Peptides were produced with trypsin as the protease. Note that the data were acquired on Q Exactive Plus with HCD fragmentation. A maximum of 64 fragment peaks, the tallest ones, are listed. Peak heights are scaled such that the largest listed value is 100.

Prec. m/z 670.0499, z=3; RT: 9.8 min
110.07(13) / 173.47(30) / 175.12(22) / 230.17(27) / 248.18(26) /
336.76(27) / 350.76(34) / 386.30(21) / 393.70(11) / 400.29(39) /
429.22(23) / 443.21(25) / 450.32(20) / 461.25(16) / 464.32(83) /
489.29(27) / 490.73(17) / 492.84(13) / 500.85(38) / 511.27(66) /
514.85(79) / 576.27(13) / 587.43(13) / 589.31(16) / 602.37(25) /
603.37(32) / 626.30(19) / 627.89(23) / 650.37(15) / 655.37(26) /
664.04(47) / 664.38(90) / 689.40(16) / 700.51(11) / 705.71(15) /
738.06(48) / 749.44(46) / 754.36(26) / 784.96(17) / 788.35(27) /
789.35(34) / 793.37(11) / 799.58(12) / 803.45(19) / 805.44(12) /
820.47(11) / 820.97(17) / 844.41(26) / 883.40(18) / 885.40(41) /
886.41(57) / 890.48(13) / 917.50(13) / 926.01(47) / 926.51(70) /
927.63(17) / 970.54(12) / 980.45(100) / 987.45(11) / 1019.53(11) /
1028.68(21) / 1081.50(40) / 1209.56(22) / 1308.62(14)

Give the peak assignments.
y1 175.12, y5 511.27, y6 626.30, y7 754.36, y8 883.40, y9 980.45, y9^2+ 490.73, y10 1081.50, y11 1209.56, y12 1308.62, b1 587.43, b2 700.51, b2^2+ 350.76, b3 799.58, b3^2+ 400.29, b4 927.63, b4^2+ 464.32, b5 1028.68, b5^2+ 514.85, b7^2+ 627.89, b9^2+ 749.44, b10^2+ 784.96, b11^2+ 820.47, precursor-H2O^3+ 664.04, precursor-NH3^3+ 664.38, Imm-H 110.07, cleaved tag 230.17, b11^2+ isotope 820.97

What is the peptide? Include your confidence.
(tmt)-K(tmt)IVQTPEQDAAHGR, probability 0.99
Looks chimeric with: (tmt)-STAISNSQTPPDDASQR/3 at m/z 668.66, with y4 461.25, b3 489.29, y5 576.27, b4 602.37, b5 689.40, y7 788.35, b6 803.45, y8 885.40